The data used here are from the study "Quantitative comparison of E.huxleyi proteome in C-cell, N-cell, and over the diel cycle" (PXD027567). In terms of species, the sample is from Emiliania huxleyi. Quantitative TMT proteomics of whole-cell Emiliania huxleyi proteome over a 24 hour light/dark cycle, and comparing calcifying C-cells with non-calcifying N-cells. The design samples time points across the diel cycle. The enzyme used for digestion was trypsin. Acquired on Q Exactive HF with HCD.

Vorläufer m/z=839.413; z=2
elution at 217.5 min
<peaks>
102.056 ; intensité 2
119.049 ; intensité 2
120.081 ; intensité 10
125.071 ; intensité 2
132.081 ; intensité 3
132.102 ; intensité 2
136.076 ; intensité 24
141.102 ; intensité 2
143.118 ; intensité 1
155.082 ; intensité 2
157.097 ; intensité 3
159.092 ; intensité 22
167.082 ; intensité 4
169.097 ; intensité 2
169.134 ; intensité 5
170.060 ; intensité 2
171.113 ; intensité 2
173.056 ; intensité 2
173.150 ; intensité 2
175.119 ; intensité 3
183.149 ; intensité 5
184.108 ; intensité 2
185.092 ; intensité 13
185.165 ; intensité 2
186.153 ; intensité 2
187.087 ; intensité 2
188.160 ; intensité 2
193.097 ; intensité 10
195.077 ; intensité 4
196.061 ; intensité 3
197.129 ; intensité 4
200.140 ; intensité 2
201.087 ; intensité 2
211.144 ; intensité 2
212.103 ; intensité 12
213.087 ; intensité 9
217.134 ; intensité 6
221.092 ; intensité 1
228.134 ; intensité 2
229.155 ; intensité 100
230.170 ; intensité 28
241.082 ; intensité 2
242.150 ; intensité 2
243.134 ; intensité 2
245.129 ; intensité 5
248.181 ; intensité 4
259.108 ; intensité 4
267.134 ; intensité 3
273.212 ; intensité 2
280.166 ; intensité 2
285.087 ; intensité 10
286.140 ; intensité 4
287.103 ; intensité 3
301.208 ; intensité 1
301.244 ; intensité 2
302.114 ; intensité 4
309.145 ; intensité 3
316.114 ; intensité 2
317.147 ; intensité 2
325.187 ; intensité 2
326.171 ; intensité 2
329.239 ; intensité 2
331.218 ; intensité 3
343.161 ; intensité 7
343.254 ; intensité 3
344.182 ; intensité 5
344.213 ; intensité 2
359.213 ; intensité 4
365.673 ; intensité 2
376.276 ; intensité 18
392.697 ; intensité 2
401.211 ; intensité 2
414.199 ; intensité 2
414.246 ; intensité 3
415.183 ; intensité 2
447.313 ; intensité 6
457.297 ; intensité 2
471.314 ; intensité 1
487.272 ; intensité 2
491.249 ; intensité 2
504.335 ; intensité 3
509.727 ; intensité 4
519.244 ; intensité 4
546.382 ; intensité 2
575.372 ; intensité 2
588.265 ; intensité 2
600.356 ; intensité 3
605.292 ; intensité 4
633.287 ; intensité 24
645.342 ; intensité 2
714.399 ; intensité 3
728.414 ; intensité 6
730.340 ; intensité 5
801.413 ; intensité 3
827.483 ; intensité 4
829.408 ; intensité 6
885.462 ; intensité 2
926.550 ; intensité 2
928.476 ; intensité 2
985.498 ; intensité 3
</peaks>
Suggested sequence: [TMT6plex]-EC[Carbamidomethyl]NPVVGYWDPL
ID confidence: 99%
PTMs: a TMT 6/10/11-plex tag on the N-terminus and carbamidomethylation on C2; Formula: C74[13C]4H113N16[15N]O22S; Share of listed intensity explained: 59%; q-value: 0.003; Neutral mass: 1676.811 Da; Peptide ends: one end was not made by the enzyme; Stretches of unproven order: Y8-W9
Fragment assignments: 229.16 is y2; 230.17 is whole tag; 633.29 is b3; 136.08 is imm Y; 159.09 is imm W; 185.09 is internal DP-28; 212.10 is internal NP; 193.10 is internal GY-28; 213.09 is internal DP; 829.41 is b5; 344.18 is y3; 730.34 is b4; 169.13 is internal PV-28; 359.21 is b1; 302.11 is internal WD; 605.29 is a3; 197.13 is internal PV; 519.24 is b2; 801.41 is a5; 985.50 is b7; 331.22 is a1; 157.10 is internal VG; 326.17 is y3-18; 928.48 is b6; 491.25 is a2; 184.11 is internal NP-28; 102.06 is imm E; 211.14 is y2-18; 132.10 is y1; 221.09 is internal GY